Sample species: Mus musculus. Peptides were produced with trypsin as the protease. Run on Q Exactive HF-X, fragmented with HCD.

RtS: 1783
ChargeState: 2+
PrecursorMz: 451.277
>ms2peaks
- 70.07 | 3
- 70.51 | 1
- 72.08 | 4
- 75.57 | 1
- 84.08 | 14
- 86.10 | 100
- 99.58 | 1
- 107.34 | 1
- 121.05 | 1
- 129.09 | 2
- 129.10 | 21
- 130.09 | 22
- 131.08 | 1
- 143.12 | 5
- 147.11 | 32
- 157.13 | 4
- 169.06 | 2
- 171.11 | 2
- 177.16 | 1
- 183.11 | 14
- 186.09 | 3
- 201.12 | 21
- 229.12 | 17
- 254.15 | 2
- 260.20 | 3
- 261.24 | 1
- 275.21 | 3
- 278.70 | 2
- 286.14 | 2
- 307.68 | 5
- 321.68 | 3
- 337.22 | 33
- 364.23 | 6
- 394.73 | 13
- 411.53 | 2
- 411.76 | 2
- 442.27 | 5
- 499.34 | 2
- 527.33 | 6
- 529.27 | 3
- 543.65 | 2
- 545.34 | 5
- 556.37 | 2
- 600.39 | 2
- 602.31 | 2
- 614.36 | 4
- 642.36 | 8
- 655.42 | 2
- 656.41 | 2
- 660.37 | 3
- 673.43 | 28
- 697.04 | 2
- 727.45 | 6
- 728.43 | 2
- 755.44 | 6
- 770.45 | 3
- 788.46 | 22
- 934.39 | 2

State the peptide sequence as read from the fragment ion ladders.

The neutral mass calculated from the precursor m/z 451.277 and charge 2+ is 900.539 Da.

Reading the y ions from the C-terminus, with water plus a proton (19.018) as the start:
y1 147.11: +128.09 = K
y2 260.20: +113.09 = L/I
y? 673.43: +413.23 = a gap, left open
y? 788.46: +115.03 = D
Last y ion to MH+: 113.09 = L/I

b series, N-terminal residue first, counted from a proton (1.007):
b2 229.12: +228.11 = a gap that may be D + L/I, or E + V, or M + P (this step gives no order)
b3 286.14: +57.02 = G
b5 529.27: +243.13 = a gap that may be D + K, or R + S (this step gives no order)
b6 642.36: +113.09 = L/I
b7 755.44: +113.08 = L/I
Beyond the last b ion, up to the whole peptide (MH+, less water): 128.10 = K

From these steps alone: LDG(243.13 Da)LLK. Mass does not tell L from I, so L stands for either.

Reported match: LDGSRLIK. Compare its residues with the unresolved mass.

243.13 = SR (calculated 243.133)
Its calculated mass is 900.539 Da, and the precursor gives 900.539.

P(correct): 0.99
Annotated peaks: y_1 at 147.11, y_2 at 260.20, y_6 at 673.43, y_6++ at 337.22, y_7 at 788.46, y_7++ at 394.73, b_2 at 229.12, b_3 at 286.14, b_5 at 529.27, b_6 at 642.36, b_6++ at 321.68, b_7 at 755.44, y_1-H2O at 129.10, y_1-NH3 at 130.09, y_6-NH3 at 656.41, y_7-H2O at 770.45, a_2 at 201.12, a_6 at 614.36, a_7 at 727.45, parent-H2O++ at 442.27, Imm-K-NH3 at 84.08, Imm-L/I at 86.10